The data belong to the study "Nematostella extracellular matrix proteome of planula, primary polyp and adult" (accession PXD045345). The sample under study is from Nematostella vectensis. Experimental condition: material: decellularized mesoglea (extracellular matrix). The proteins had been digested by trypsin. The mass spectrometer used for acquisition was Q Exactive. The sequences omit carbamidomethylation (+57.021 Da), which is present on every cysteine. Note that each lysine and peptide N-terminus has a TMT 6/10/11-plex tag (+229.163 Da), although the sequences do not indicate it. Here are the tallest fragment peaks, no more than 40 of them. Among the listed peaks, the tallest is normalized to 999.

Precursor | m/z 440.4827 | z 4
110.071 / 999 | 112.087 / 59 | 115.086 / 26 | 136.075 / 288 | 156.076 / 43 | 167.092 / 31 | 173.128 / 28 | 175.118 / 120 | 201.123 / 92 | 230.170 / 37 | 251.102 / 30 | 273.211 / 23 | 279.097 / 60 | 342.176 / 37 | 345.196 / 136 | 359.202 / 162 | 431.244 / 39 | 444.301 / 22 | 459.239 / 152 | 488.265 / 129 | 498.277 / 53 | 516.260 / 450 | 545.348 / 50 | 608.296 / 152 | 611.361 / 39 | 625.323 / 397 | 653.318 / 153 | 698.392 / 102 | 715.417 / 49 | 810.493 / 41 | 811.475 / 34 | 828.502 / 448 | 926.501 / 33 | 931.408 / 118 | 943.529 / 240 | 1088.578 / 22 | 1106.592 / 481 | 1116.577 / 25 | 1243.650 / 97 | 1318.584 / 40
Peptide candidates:
  DNGHYDLSLRPSR, probability 99%
Precursor error: +0.3 ppm | From protein: S1 motif domain-containing protein (NEMVEDRAFT_v1g244138, A7SBJ3) | Position in protein: 1228-1240 | Species: Nematostella vectensis | Precursor neutral mass: 1757.902 Da | Residues whose order the peaks leave open: S8-R10, P11-S12
Fragment ions:
ion	m/z
H immonium	110.071
R-17 immonium	112.087
Y immonium	136.075
int. LS-28	173.128
y1	175.118
int. LS	201.123
intact tag	230.170
int. YD-28	251.102
int. YD	279.097
y3-17	342.176
b1	345.196
y3	359.202
a2	431.244
b2	459.239
a3	488.265
y4-17	498.277
b3	516.260
y5-17	611.361
a4	625.323
b4	653.318
y6-17	698.392
y6	715.417
y7-18	810.493
y7-17	811.475
y7	828.502
y8-17	926.501
b6	931.408
y8	943.529
y9-18	1088.578
y9	1106.592
y10	1243.650